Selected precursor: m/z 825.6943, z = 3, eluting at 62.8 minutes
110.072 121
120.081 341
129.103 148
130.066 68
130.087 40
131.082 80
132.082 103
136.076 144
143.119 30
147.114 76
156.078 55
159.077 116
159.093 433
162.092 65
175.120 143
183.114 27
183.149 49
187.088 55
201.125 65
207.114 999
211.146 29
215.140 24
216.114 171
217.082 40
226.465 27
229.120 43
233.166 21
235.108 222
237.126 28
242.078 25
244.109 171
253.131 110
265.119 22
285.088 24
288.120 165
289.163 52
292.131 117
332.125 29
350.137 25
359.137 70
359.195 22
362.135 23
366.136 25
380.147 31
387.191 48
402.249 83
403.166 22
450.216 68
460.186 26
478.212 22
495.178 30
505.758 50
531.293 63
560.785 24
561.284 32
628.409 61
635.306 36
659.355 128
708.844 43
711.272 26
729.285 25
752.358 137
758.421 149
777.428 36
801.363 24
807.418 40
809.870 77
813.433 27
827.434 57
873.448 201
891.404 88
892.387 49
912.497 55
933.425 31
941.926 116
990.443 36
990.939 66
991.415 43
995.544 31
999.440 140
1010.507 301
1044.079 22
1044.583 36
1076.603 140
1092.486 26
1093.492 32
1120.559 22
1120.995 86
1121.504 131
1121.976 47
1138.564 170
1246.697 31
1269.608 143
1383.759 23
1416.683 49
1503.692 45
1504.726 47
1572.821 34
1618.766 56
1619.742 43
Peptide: SFGWDTYDSFMQHDVQELNR
Chance of being right: 0.99
Alternatives: none
Modified residues: none; Chemical formula: C109H151N29O36S; Calculated mass: 2474.0597 Da; Mass error: +0.5 ppm; Bonds covered: 18 of 19; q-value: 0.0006; Order not fixed by the main ion series: S1-F2
Annotated peaks: 110.07 -> imm. H, 120.08 -> imm. F, 136.08 -> imm. Y, 159.09 -> imm. W, 175.12 -> y1, 207.11 -> a2, 216.11 -> GW-CO internal, 217.08 -> DT internal, 235.11 -> b2, 237.13 -> TY-CO internal, 244.11 -> GW internal, 265.12 -> TY internal, 289.16 -> y2, 292.13 -> b3, 332.13 -> DSF-H2O internal, 350.14 -> DSF internal, 359.14 -> GWD internal, 362.14 -> DTY-H2O internal, 380.15 -> DTY internal, 402.25 -> y3, 403.17 -> WDT internal, 450.22 -> a4, 460.19 -> GWDT internal, 478.21 -> b4, 495.18 -> DTYD internal, 505.76 -> y8^2+, 531.29 -> y4, 560.79 -> y9-H2O^2+, 561.28 -> y9-H2O^2+ isotope, 635.31 -> y10^2+, 659.36 -> y5, 708.84 -> y11^2+, 752.36 -> y12^2+, 758.42 -> y6, 801.36 -> y13-NH3^2+, 809.87 -> y13^2+, 873.45 -> y7, 891.40 -> y14^2+, 933.43 -> y15-NH3^2+, 941.93 -> y15^2+, 990.44 -> y16-H2O^2+, 990.94 -> y16-NH3^2+, 999.44 -> y16^2+, 1010.51 -> y8, 1092.49 -> y17^2+, 1120.56 -> y9-H2O, 1121.00 -> y18^2+, 1121.50 -> y18^2+ isotope, 1138.56 -> y9, 1269.61 -> y10, 1416.68 -> y11, 1503.69 -> y12

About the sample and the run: The peptides come from proteins digested with trypsin. Fragmentation = HCD.